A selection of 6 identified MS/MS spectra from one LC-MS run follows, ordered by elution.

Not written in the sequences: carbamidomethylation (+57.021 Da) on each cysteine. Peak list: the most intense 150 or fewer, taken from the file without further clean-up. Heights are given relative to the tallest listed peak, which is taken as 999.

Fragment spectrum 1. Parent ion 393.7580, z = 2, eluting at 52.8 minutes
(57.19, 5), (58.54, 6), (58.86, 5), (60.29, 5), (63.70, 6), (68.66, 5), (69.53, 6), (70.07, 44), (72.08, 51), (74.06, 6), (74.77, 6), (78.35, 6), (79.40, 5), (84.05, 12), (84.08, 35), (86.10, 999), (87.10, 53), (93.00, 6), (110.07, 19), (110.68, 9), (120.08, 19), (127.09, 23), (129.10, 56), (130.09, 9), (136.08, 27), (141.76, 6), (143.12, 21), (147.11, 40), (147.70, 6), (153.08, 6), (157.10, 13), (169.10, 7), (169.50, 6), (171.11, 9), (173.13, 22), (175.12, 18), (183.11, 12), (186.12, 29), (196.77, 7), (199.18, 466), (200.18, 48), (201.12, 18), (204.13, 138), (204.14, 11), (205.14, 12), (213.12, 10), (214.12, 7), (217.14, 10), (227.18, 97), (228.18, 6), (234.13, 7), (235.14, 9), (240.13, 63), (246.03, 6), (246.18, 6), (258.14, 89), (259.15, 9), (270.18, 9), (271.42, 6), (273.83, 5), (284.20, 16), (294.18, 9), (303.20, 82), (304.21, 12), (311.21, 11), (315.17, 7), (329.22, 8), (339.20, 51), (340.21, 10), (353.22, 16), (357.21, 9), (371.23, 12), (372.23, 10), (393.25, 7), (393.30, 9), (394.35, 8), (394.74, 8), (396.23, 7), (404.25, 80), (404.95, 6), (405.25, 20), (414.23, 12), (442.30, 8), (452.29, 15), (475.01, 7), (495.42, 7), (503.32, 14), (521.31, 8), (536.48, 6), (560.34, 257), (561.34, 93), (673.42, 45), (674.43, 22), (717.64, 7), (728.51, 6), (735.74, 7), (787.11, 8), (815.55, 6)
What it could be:
1. LLGVTVGK (firm)
Theoretical neutral mass: 785.5011 Da
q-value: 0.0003
Fragment assignments:
ion	m/z
y1	147.11
y2	204.13
y3	303.20
y4	404.25
y5	503.32
y6	560.34
y7	673.42
b2	227.18
b3	284.20
y1-H2O	129.10
y1-NH3	130.09
y2-H2O	186.12
a2	199.18
int(LG-CO)	143.12
int(GV)	157.10
int(LG)	171.11
int(VT-CO)	173.13
int(VT-H2O)	183.11
int(VT)	201.12
int(GVT-H2O)	240.13
int(GVT)	258.14
int(LGV)	270.18
int(GVTV)	357.21
int(LGVT)	371.23
Imm-V	72.08
Imm-T	74.06
Imm-K-NH3	84.08
Imm-L/I	86.10
Imm-L/I 13C	87.10
a2 13C	200.18
y2 13C	205.14
b2 13C	228.18
int(GVT) 13C	259.15
y3 13C	304.21
y4 13C	405.25
y6 13C	561.34
y7 13C	674.43

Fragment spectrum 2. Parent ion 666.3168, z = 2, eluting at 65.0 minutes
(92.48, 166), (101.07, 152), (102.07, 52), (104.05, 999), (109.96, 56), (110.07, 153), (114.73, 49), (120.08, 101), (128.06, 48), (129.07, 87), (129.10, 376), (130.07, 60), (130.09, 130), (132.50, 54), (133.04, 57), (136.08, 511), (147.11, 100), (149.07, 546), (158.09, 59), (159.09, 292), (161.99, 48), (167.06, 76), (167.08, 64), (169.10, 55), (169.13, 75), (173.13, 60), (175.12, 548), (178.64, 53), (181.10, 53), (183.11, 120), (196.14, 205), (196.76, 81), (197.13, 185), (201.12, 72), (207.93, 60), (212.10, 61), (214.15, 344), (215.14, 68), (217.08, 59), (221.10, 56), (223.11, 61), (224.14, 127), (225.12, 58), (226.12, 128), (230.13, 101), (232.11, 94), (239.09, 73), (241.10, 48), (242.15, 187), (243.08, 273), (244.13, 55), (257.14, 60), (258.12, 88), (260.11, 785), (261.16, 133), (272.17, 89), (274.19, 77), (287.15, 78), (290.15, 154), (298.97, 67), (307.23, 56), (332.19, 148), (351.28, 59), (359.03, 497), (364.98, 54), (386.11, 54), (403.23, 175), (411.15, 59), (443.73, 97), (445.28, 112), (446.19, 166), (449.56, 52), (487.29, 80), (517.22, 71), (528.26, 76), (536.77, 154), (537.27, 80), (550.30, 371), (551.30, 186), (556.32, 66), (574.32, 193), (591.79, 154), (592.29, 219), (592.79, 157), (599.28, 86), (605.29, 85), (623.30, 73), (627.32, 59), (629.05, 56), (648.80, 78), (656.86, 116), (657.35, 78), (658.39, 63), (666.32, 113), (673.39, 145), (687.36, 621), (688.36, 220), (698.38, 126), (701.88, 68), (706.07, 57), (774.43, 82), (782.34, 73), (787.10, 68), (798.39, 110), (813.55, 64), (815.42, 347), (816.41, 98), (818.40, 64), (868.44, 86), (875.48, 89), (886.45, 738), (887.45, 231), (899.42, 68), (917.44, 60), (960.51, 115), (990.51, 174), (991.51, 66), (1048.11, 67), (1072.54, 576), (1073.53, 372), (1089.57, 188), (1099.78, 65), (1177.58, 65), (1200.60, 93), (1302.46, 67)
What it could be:
1. MQWAQHFIDR (firm)
Theoretical neutral mass: 1330.6241 Da
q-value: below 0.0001
Fragment assignments:
ion	m/z
y1	175.12
y2	290.15
y3	403.23
y4	550.30
y5	687.36
y6	815.42
y7	886.45
y7²⁺	443.73
y8	1072.54
y8²⁺	536.77
y9	1200.60
b2	260.11
b3	446.19
b4	517.22
b6	782.34
y1-NH3	158.09
y6-NH3	798.39
y7-H2O	868.44
y8-NH3²⁺	528.26
y9-H2O²⁺	591.79
y9-NH3²⁺	592.29
b2-NH3	243.08
a2	232.11
parent²⁺	666.32
int(WA-CO)	230.13
int(WA)	258.12
Imm-Q	101.07
Imm-M	104.05
Imm-H	110.07
Imm-F	120.08
Imm-W	159.09
y8²⁺ 13C	537.27
y4 13C	551.30
y9-NH3²⁺ 13C	592.79
y5 13C	688.36
y6 13C	816.41
y7 13C	887.45

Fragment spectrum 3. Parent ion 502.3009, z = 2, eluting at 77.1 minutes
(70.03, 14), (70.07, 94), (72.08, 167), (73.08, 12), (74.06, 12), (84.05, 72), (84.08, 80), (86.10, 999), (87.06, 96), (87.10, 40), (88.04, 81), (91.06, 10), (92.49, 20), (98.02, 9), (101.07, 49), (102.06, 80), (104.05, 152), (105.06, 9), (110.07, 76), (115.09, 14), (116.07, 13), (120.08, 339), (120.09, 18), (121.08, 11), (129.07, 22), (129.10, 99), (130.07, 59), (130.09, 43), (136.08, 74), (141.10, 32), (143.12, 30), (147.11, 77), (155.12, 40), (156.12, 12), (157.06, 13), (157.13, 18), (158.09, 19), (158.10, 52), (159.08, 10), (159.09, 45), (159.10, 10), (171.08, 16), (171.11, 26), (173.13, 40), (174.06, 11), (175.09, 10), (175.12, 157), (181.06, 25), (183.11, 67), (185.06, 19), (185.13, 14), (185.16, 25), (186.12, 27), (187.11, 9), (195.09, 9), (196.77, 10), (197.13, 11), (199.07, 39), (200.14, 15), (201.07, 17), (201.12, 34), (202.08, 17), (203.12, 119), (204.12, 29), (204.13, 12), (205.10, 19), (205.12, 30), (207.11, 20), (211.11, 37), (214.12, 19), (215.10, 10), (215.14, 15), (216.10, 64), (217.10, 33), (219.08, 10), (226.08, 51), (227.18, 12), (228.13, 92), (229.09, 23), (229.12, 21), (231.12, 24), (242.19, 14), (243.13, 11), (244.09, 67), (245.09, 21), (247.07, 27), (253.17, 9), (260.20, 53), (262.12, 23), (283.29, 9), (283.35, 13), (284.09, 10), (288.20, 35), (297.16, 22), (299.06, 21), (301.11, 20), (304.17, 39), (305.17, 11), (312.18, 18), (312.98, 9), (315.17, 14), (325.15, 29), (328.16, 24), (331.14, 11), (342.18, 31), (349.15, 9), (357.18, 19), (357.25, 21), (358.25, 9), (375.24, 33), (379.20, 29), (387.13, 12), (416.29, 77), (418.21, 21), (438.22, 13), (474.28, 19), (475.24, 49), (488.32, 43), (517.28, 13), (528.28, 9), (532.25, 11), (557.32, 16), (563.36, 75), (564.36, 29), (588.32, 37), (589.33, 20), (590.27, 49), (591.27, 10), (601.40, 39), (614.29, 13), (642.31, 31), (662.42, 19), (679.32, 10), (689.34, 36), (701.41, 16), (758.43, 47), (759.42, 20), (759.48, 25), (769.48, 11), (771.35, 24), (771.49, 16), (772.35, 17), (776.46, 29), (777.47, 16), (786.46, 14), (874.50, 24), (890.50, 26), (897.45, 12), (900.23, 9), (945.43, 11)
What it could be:
1. INNVFGVIK (firm)
Theoretical neutral mass: 1002.5862 Da
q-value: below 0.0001
Fragment assignments:
ion	m/z
y1	147.11
y2	260.20
y4	416.29
y5	563.36
y6	662.42
y7	776.46
y8	890.50
b2	228.13
b3	342.18
y1-H2O	129.10
y1-NH3	130.09
y2-H2O	242.19
b2-NH3	211.11
b3-NH3	325.15
a2	200.14
int(NV-CO)	186.12
int(FG)	205.10
int(NV)	214.12
int(NN)	229.09
int(VFG)	304.17
int(NNV)	328.16
int(NVFG)	418.21
Imm-V	72.08
Imm-K-NH3	84.08
Imm-L/I	86.10
Imm-N	87.06
Imm-F	120.08
Imm-V 13C	73.08
Imm-L/I 13C	87.10
Imm-F 13C	121.08
int(VFG) 13C	305.17
y5 13C	564.36
y7 13C	777.47

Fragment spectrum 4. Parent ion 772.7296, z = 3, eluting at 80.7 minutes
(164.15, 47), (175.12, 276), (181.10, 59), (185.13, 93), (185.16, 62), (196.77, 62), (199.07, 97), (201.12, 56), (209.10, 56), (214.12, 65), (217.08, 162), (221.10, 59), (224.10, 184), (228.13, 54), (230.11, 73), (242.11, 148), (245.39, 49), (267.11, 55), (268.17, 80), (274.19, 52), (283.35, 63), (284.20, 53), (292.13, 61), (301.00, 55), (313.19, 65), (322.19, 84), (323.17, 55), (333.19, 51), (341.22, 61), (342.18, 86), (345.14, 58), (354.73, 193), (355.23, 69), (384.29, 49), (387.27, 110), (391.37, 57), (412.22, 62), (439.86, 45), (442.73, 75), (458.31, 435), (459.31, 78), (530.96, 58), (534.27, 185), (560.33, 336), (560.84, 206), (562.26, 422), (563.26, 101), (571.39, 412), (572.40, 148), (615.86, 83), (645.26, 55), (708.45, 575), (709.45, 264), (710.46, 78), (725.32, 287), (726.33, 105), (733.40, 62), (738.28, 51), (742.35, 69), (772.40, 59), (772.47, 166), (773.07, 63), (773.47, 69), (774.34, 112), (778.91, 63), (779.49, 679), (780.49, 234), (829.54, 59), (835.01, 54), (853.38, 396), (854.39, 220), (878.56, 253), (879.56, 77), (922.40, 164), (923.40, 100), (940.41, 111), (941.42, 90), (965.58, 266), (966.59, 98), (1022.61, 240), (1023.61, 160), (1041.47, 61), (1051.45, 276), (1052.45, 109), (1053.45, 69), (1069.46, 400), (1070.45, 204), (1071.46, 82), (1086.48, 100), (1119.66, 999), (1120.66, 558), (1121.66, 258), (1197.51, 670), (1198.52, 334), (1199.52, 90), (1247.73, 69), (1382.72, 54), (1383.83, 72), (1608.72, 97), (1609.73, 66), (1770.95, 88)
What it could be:
1. (pyro)-QAIEHYQSEQPGSVAHLALVR (firm)
Theoretical neutral mass: 2315.1658 Da
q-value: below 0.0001
Fragment assignments:
ion	m/z
y1	175.12
y2	274.19
y3	387.27
y4	458.31
y5	571.39
y6	708.45
y6²⁺	354.73
y7	779.49
y8	878.56
y9	965.58
y10	1022.61
y11	1119.66
y11²⁺	560.33
y12	1247.73
b5	562.26
b6	725.32
b7	853.38
b8	940.41
b9	1069.46
b10	1197.51
b15	1608.72
y12-NH3²⁺	615.86
b8-H2O	922.40
b9-H2O	1051.45
a3	268.17
a5	534.27
a9	1041.47
int(AI)	185.13
int(SE-H2O)	199.07
int(AH)	209.10
int(SE)	217.08
int(PGS-H2O)	224.10
int(PGS)	242.11
int(EH)	267.11
int(ALV)	284.20
int(YQ)	292.13
int(AHL)	322.19
int(QSE)	345.14
int(PGSVA)	412.22
y6²⁺ 13C	355.23
y4 13C	459.31
y11²⁺ 13C	560.84
b5 13C	563.26
y5 13C	572.40
y6 13C	709.45
y6 13C2	710.46
b6 13C	726.33
y7 13C	780.49
b7 13C	854.39
y8 13C	879.56
b8-H2O 13C	923.40
b8 13C	941.42
y9 13C	966.59
y10 13C	1023.61
b9-H2O 13C	1052.45
b9-H2O 13C2	1053.45
b9 13C	1070.45
b9 13C2	1071.46
y11 13C	1120.66
y11 13C2	1121.66
b10 13C	1198.52
b10 13C2	1199.52
b15 13C	1609.73

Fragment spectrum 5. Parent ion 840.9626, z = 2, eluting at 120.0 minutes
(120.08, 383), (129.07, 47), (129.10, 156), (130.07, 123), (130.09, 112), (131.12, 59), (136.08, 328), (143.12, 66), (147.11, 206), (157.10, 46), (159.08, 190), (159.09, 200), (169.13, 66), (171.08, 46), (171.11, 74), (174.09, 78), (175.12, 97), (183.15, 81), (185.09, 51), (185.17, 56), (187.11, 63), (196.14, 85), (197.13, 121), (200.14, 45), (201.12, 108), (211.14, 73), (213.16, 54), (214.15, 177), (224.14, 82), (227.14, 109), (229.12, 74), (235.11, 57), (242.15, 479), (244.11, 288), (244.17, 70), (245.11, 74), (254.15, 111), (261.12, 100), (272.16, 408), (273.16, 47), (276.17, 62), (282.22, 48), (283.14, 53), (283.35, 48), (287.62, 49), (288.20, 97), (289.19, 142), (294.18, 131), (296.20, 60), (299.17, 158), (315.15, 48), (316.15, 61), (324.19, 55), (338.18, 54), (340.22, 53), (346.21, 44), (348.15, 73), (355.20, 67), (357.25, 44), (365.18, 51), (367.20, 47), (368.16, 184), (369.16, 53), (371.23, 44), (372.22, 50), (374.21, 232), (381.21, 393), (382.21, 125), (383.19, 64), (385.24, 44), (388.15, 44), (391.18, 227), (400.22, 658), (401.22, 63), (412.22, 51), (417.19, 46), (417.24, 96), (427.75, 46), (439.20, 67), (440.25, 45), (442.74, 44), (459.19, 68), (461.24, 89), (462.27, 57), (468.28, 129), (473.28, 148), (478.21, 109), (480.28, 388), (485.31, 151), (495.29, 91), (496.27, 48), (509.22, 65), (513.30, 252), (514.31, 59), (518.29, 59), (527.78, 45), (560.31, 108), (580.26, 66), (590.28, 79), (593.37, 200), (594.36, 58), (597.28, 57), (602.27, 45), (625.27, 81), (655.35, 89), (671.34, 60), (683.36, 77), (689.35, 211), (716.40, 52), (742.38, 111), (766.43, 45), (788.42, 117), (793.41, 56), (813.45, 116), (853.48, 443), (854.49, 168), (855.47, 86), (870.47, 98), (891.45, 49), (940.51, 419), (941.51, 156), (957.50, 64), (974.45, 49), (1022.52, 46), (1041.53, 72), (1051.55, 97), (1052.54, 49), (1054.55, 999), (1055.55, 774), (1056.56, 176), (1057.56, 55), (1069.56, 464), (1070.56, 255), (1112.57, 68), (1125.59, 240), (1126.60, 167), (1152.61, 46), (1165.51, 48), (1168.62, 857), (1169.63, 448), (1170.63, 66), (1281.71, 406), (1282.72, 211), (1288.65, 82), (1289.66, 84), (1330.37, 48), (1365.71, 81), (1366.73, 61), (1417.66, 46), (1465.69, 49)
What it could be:
1. TGIQIVESPYIVSFK (firm)
Theoretical neutral mass: 1679.9134 Da
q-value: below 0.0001
Fragment assignments:
ion	m/z
y1	147.11
y2	294.18
y3	381.21
y4	480.28
y5	593.37
y7	853.48
y8	940.51
y9	1069.56
y10	1168.62
y11	1281.71
b2	159.08
b3	272.16
b4	400.22
b5	513.30
y1-H2O	129.10
y1-NH3	130.09
y4-H2O	462.27
y9-H2O	1051.55
b3-H2O	254.15
b4-H2O	382.21
b4-NH3	383.19
b5-H2O	495.29
b5-NH3	496.27
a3	244.17
a4	372.22
a5	485.31
int(GI-CO)	143.12
int(SP-CO)	157.10
int(GI)	171.11
int(SP)	185.09
int(IV-CO)	185.17
int(VS)	187.11
int(VE-CO)	201.12
int(IV)	213.16
int(IQ-CO)	214.15
int(VE)	229.12
int(SF)	235.11
int(IQ)	242.15
int(PY)	261.12
int(GIQ)	299.17
int(VES)	316.15
int(SPY)	348.15
int(PYI)	374.21
int(SPYI)	461.24
int(PYIV)	473.28
int(PYIVS)	560.31
Imm-F	120.08
Imm-Y	136.08
b3 13C	273.16
b4 13C	401.22
b5 13C	514.31
y5 13C	594.36
y7 13C	854.49
y8 13C	941.51
y9 13C	1070.56
y10 13C	1169.63
y10 13C2	1170.63
y11 13C	1282.72

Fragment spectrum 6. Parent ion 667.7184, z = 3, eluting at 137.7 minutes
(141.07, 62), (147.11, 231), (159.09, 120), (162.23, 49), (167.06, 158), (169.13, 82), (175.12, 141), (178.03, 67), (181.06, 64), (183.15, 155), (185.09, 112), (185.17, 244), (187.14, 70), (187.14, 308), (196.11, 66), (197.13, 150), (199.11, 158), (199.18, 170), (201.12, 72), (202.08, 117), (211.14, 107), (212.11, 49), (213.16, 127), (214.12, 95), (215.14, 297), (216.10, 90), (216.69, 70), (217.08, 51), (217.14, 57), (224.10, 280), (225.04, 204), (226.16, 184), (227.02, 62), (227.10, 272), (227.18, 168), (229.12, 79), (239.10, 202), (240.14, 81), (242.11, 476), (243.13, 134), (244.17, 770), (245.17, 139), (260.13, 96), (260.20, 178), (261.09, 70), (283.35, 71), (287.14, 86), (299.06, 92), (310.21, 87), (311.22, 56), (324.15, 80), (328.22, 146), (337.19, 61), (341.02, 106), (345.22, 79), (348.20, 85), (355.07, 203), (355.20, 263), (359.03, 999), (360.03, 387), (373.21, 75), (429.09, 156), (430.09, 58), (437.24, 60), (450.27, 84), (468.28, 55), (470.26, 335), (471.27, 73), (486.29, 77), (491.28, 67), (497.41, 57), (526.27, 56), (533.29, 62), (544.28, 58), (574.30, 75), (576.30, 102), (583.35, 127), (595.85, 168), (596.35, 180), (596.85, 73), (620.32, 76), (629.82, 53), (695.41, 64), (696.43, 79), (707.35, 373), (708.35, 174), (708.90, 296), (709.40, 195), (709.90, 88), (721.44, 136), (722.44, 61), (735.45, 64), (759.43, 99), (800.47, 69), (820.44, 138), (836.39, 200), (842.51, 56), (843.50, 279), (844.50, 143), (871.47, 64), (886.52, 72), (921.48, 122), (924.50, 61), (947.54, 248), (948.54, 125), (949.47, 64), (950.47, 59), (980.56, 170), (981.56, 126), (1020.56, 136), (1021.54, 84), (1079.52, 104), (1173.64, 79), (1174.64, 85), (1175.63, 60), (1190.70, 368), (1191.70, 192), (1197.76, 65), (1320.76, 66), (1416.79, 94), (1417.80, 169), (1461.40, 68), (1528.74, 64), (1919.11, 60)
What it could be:
1. GTTLLVPEPLHFLLPEPK (firm)
Theoretical neutral mass: 2000.1346 Da
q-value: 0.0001
Fragment assignments:
ion	m/z
y1	147.11
y2	244.17
y4	470.26
y5	583.35
y6	696.43
y7	843.50
y8	980.56
y10	1190.70
y10²⁺	595.85
y12	1416.79
y12²⁺	708.90
b3	260.13
b4	373.21
b5	486.29
y2-H2O	226.16
b2-H2O	141.07
b3-H2O	242.11
b4-H2O	355.20
b5-H2O	468.28
a4	345.22
int(LVP)	310.21
int(PEP)	324.15
int(TLL)	328.22
int(PLH)	348.20
int(PEPL)	437.24
int(PEPLH)	574.30
int(PLHFLL)	721.44
y2 13C	245.17
y4 13C	471.27
y10²⁺ 13C	596.35
y10²⁺ 13C2	596.85
y12²⁺ 13C	709.40
y12²⁺ 13C2	709.90
int(PLHFLL) 13C	722.44
y7 13C	844.50
y8 13C	981.56
y10 13C	1191.70
Further peaks fit a co-eluting peptide: IVKPNGEKPDEFESGISQALLELEMNSDLK (5+, m/z 666.94): b2 213.16, y2 260.20, y5 576.30, y6 707.35, y7 836.39, y8 949.47

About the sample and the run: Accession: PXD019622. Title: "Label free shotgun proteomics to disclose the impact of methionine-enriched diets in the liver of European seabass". The sample analysed here came from Dicentrarchus labrax. Liver protein extracted in urea/thiourea/CHAPS, 2-D cleanup, SP3 preparation, Trypsin/LysC digestion; nanoLC on 50 cm C18 EASY-Spray column coupled to Q Exactive, positive DDA top-10 HCD; TOP3 precursor-intensity label-free quantification. Sample conditions: material: liver; time: 85 days of feeding. The protease here was trypsin. Instrument used: Q Exactive.